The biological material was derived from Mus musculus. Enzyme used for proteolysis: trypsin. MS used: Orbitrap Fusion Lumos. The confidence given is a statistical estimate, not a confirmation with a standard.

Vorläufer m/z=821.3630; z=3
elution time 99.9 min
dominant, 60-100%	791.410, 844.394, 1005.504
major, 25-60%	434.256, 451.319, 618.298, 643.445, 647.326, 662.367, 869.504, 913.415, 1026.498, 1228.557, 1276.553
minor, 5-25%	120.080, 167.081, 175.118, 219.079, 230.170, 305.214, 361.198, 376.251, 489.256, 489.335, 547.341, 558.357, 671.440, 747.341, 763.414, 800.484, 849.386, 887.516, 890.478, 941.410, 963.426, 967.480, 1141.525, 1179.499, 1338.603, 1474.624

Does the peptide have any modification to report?
Yes. Present: a TMTpro tag on the N-terminus and phosphorylation on S11.

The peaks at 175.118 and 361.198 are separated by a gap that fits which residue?
The residue matching the gap of 186.080 is tryptophan (W), residue mass 186.079.

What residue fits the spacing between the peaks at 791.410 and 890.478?
The difference is 99.068, which corresponds to valine (V), residue mass 99.068.

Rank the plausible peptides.
(tmtpro)-ELDEVDMSDLS(ph)PEEQWR
Confidence in the match: confident

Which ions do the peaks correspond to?
175.118 = y(1), 219.079 = int. MS, 305.214 = whole tag, 361.198 = y(2), 434.256 = b(1), 489.256 = y(3), 547.341 = b(2), 618.298 = y(4), 662.367 = b(3), 747.341 = y(5), 763.414 = a(4), 791.410 = b(4), 844.394 = y(6), 890.478 = b(5), 913.415 = y(7)-H3PO4, 1005.504 = b(6), 1026.498 = y(8)-H3PO4, 1141.525 = y(9)-H3PO4, 1228.557 = y(10)-H3PO4, 1338.603 = b(9), 1474.624 = y(12)-H3PO4